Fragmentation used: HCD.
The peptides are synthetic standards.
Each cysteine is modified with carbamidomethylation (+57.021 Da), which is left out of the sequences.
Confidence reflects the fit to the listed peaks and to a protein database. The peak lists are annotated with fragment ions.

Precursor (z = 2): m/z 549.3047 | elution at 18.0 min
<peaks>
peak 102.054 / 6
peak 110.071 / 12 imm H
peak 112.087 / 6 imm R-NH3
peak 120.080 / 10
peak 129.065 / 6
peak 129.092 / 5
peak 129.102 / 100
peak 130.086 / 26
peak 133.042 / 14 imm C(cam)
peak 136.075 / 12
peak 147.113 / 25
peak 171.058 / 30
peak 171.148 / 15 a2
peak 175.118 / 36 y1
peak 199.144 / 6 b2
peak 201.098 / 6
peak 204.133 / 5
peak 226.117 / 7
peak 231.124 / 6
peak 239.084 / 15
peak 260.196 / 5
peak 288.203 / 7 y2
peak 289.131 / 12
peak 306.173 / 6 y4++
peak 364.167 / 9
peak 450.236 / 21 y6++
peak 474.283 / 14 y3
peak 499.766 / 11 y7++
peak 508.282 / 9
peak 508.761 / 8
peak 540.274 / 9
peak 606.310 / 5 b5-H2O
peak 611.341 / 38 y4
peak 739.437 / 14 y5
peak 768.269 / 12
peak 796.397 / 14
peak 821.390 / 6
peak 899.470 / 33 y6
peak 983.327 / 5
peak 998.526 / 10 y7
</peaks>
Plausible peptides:
#1 VVCKHWLR (firm, 99%)
Modifications: only the fixed ones; Calculated mass: 1096.5964 Da; Precursor mass error: -1.4 ppm; Bonds covered: 7 of 7; Measured neutral mass: 1096.595 Da